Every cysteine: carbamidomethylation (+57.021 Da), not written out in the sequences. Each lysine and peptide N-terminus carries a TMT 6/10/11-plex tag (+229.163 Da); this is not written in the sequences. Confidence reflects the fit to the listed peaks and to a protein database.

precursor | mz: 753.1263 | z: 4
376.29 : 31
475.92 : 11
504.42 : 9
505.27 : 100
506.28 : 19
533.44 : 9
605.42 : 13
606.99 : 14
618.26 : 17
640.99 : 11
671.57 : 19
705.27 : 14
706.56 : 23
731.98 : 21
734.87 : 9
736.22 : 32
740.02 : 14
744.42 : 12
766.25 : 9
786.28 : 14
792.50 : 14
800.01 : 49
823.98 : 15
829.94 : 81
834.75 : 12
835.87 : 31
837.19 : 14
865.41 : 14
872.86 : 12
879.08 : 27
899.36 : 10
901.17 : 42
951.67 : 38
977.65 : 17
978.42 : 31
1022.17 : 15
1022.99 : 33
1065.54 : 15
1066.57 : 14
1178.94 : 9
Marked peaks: none made
First choice: no reliable match

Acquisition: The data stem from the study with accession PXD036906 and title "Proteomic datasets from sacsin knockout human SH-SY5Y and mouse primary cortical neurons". The sample derives from Mus musculus. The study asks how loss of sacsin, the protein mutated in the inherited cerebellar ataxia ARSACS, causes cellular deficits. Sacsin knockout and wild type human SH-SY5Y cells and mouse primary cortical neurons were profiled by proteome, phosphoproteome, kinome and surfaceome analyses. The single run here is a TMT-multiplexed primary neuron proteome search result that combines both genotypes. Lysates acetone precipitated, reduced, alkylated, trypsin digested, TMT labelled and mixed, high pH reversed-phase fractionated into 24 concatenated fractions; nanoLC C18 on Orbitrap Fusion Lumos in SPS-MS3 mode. Protein cleavage by trypsin. Peptides were fragmented with CID. Fragment m/z values are accurate only to about 0.5.